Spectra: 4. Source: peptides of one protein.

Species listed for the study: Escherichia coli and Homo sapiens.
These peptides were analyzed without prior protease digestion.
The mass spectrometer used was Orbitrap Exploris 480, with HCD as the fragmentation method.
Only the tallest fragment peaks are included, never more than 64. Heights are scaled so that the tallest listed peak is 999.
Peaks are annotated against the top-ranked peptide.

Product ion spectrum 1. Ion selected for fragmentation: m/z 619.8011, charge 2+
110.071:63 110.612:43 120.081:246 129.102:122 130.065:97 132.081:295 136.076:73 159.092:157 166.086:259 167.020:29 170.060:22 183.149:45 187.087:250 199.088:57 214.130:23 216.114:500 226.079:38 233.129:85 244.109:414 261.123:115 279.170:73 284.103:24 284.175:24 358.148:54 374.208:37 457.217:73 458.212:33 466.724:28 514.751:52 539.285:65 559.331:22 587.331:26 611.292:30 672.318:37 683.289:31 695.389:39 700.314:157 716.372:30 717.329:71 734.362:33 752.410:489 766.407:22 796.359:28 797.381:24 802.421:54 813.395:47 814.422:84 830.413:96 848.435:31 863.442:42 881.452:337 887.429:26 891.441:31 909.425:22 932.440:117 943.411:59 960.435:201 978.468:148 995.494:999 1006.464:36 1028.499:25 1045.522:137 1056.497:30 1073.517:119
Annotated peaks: y1 = 166.09 | y2 = 279.17 | y4 = 539.29 | y5 = 695.39 | y6 = 752.41 | y7 = 881.45 | y8 = 995.49 | b2 = 244.11 | b3 = 358.15 | b6 = 700.31 | b8 = 960.44 | b9 = 1073.52 | y7-H2O = 863.44 | y8-NH3 = 978.47 | b6-NH3 = 683.29 | b8-NH3 = 943.41 | b9-NH3 = 1056.50 | a2 = 216.11 | a6 = 672.32 | a8 = 932.44 | a9 = 1045.52 | parent-NH3^2 = 611.29 | int(GR) = 214.13 | int(PY-CO) = 233.13 | int(PY) = 261.12 | int(PYL) = 374.21 | int(NEGR) = 457.22 | imm. F = 120.08 | imm. Y = 136.08 | imm. W = 159.09
Best hit: GWNEGRPYLF - 0.99

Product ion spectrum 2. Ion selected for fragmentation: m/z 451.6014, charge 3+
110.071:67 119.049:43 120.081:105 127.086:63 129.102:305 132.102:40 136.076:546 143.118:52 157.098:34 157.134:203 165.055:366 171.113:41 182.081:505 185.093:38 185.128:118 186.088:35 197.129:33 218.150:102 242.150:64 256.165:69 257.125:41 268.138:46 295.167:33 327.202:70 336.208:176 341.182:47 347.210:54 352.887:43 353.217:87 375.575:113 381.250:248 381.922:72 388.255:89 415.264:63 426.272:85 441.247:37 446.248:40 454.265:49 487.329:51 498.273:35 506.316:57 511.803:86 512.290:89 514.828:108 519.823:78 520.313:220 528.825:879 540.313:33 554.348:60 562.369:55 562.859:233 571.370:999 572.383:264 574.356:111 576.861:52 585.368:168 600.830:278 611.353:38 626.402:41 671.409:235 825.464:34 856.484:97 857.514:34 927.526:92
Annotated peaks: y2 = 218.15 | y4 = 388.26 | y5 = 487.33 | y6 = 574.36 | y7 = 671.41 | y7^2 = 336.21 | y10 = 856.48 | y11 = 927.53 | b2 = 185.13 | b3 = 256.17 | b4 = 327.20 | b5 = 426.27 | b8 = 611.35 | y13-H2O^2 = 540.31 | a2 = 157.13
Best hit: ALAAVAGGAPSVGIKA - 0.99

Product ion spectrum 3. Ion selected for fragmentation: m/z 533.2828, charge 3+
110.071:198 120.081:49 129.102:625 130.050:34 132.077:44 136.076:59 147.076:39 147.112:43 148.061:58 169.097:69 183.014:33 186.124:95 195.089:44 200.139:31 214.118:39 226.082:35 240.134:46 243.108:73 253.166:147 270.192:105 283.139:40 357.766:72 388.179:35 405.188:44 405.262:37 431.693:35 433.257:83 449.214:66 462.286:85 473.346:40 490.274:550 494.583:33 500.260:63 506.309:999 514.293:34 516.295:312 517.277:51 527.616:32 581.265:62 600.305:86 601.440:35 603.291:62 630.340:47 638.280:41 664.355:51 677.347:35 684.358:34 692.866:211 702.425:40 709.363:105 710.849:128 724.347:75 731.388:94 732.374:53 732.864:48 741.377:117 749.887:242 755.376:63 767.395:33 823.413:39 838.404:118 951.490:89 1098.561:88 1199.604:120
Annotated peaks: y1 = 148.06 | y4 = 581.27 | y5 = 709.36 | y6 = 838.40 | y7 = 951.49 | y8 = 1098.56 | y9 = 1199.60 | y9^2 = 600.31 | y10^2 = 664.36 | y11^2 = 692.87 | y12^2 = 749.89 | y12^3 = 500.26 | b2 = 214.12 | y1-H2O = 130.05 | y11-NH3^2 = 684.36 | y12-NH3^2 = 741.38 | a2 = 186.12 | imm. F = 120.08 | imm. Y = 136.08
Best hit: VNGKTFLEKRYNE - 0.99

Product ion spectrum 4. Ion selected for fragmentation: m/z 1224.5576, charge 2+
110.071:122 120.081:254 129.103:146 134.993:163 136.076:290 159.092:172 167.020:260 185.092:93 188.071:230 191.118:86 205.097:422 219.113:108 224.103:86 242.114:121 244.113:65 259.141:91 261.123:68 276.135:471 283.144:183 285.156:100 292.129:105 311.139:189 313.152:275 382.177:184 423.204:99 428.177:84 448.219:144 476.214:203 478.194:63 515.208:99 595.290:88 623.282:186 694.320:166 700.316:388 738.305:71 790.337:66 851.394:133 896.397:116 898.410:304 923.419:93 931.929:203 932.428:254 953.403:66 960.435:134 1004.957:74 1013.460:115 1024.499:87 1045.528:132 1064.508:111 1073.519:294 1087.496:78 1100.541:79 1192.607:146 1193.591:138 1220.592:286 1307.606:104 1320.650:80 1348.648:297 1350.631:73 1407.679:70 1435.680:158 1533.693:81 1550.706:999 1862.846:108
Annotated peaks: y1 = 205.10 | y2 = 276.14 | y3 = 423.20 | y8 = 898.41 | b6 = 700.32 | b8 = 960.44 | b9 = 1073.52 | b10 = 1220.59 | b11 = 1348.65 | b12 = 1435.68 | b13 = 1550.71 | b17 = 1862.85 | b17^2 = 931.93 | b18^2 = 1013.46 | b13-NH3 = 1533.69 | b17-NH3^2 = 923.42 | a9 = 1045.53 | a11 = 1320.65 | a12 = 1407.68 | int(PS) = 185.09 | int(FA-CO) = 191.12 | int(FA) = 219.11 | int(PSG-H2O) = 224.10 | int(PSG) = 242.11 | int(PY) = 261.12 | int(YF-CO) = 283.14 | int(GAY) = 292.13 | int(YF) = 311.14 | int(PSGA) = 313.15 | int(AYF) = 382.18 | int(QSDP) = 428.18 | int(PSGAY) = 476.21 | int(FQSD) = 478.19 | int(PSGAYF) = 623.28 | imm. F = 120.08 | imm. Y = 136.08 | imm. W = 159.09 | b17^2 isotope = 932.43
Best hit: GWNEGRPYLFQSDPSGAYFAW - 0.99

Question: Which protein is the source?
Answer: Proteasome subunit alpha type-2 (PSMA2, P25787, Homo sapiens).

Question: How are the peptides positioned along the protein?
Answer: ALAAVAGGAPSVGIKA (25-40), GWNEGRPYLF (138-147), GWNEGRPYLFQSDPSGAYFAW (138-158), VNGKTFLEKRYNE (168-180).

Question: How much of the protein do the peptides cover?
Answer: Coverage: 50 of 234 residues, 21%.